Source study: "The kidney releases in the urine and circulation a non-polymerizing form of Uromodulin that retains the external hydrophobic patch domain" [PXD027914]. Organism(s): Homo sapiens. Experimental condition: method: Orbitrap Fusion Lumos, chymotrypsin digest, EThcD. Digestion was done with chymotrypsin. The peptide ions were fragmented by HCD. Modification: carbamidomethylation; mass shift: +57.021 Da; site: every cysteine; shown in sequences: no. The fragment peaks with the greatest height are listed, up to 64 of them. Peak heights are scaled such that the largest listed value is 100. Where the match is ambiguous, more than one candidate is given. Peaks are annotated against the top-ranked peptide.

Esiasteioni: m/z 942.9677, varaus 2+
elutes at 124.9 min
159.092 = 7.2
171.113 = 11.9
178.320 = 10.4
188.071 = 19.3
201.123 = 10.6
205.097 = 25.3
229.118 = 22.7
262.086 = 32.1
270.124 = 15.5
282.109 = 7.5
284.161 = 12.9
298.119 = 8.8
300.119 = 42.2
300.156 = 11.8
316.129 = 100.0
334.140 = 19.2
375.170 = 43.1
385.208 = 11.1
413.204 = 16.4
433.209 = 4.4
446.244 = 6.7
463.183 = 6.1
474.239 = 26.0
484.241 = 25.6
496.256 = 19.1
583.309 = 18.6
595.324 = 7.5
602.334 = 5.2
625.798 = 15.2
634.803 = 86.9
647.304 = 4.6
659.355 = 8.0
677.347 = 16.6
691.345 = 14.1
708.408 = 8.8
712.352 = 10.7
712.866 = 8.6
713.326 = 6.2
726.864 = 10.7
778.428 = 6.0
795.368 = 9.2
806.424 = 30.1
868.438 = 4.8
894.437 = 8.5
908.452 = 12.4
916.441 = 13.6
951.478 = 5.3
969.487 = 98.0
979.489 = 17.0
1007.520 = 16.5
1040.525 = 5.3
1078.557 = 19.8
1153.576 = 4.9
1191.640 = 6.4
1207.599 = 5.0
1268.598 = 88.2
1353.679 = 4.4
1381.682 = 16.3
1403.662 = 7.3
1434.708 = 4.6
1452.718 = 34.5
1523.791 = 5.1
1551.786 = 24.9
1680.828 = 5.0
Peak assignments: 205.097 y1 +W; 334.140 y2 +E; 433.209 y3 +V; 916.441 y8; 262.086 b2 +TC; 375.170 b3 +L; 474.239 b4 +V; 602.334 b5 +K; 659.355 b6 +G; 806.424 b7 +F; 969.487 b8 +Y; 1153.576 b10 +PS; 1268.598 b11 +D; 634.803 b11 2+; 1381.682 b12 +I; 691.345 b12 2+; 1452.718 b13 +A; 726.864 b13 2+; 1551.786 b14 +V; 1680.828 b15 +E; 316.129 y2-H2O; 951.478 b8-H2O; 625.798 b11-H2O 2+; 1434.708 b13-H2O; 446.244 a4; 778.428 a7; 1523.791 a14; 171.113 int AV; 201.123 int DI-CO; 229.118 int DI; 282.109 int PSD-H2O; 300.119 int PSD; 300.156 int DIA; 413.204 int PSDI; 463.183 int YPSD; 484.241 int PSDIA; 496.256 int KGFY; 583.309 int PSDIAV; 159.092 imm. W
Suggested sequence: TCLVKGFYPSDIAVEW, 0.99
Modifications: only the fixed ones
Formula: C88H129N19O25S
Theoretical neutral mass: 1883.9128 Da
Backbone bonds with an ion: 13 of 15
Residues the ladder does not order: T1-C2, P9-S10